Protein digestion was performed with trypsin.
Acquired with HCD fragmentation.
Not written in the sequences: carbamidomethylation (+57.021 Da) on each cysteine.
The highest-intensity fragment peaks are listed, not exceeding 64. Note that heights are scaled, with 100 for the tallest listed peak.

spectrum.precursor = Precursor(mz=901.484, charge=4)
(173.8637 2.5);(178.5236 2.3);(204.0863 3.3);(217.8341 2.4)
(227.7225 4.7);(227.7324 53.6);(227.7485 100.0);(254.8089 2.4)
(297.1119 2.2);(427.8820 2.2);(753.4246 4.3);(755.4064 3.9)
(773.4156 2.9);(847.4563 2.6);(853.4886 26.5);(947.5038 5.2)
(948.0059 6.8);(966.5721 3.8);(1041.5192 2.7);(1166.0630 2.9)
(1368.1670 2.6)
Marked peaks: y8 (853.4886), y9 +L (966.5721), y19++ (947.5038), b8 (753.4246), y19++ isotope (948.0059)
Best candidate: AQAALQAVSAVQSGNLSLPGATSNEGTLLPGQSPVLR
Certainty: tentative, 60%
Alternatives: anything else - tentative, 40%
Measured neutral mass: 3601.907 Da